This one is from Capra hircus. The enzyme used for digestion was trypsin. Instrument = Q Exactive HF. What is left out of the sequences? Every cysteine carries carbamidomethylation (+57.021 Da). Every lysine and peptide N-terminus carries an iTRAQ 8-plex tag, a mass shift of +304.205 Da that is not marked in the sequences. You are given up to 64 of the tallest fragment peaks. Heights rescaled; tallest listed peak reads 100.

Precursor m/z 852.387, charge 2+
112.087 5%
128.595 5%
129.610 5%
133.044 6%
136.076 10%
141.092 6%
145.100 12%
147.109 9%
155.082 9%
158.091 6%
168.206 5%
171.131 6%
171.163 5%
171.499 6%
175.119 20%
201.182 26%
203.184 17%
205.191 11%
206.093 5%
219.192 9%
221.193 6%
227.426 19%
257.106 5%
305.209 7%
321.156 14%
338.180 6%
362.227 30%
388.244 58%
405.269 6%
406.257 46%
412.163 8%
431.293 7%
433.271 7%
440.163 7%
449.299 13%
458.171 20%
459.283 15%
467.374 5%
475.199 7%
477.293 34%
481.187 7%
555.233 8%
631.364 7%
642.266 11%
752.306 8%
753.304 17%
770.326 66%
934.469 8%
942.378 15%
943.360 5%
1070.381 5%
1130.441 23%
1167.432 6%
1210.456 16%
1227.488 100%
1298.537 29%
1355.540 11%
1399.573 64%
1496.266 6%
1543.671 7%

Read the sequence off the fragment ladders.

Precursor neutral mass is 1702.759 Da (m/z 852.387, charge state 2+).

y series, C-terminal end first, starting from the mass of water plus a proton (19.018):
y1 175.119: +156.101 = R
y2 338.180: +163.061 = Y
y4 555.233: +217.053 = possibly C(+57.02) + G
y5 642.266: +87.033 = S
y6 770.326: +128.060 = Q
y8 942.378: +172.052 = possibly D + G
y10 1130.441: +188.063 = possibly G + M, or S + T
y11 1227.488: +97.047 = P
y12 1298.537: +71.049 = A
From: last y ion; to: whole peptide (MH+); difference: 405.23 = T with the terminal +304.21

b-ion ladder, read starting at the N-terminus, from a single proton (1.007):
b1 406.257: +405.250 = T with the terminal +304.21
b2 477.293: +71.036 = A
b4 631.364: +154.071 = possibly G + P
b 934.469: +303.105 = an unresolved gap

From b 631.364, y 1130.441 and the neutral mass: 57.03 = G
From b 631.364, y 942.378 and the neutral mass: 131.03 = M

Sequence with mass gaps: TAPGM[172.052]QS[217.053]YR.

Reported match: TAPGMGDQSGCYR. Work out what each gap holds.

Gap 172.052 -> GD (172.048)
Gap 217.053 -> GC[Carbamidomethyl] (217.052)
Its calculated mass is 1702.771 Da, and the precursor gives 1702.759.

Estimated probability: 99%
Explained peaks: y1 +R = 175.119; y2 +Y = 338.180; y4 +GC = 555.233; y5 +S = 642.266; y6 +Q = 770.326; y8 +GD = 942.378; y10 +GM = 1130.441; y11 +P = 1227.488; y12 +A = 1298.537; b1 +T = 406.257; b2 +A = 477.293; b4 +PG = 631.364; b7 +MGD = 934.469; y1-NH3 = 158.091; y2-NH3 = 321.156; y3-NH3 = 481.187; y6-H2O = 752.306; y6-NH3 = 753.304; y11-NH3 = 1210.456; b2-H2O = 459.283; a2 = 449.299; int(PG) = 155.082; int(PGMGD) = 458.171; Imm-R-NH3 = 112.087; Imm-C(cam) = 133.044; Imm-Y = 136.076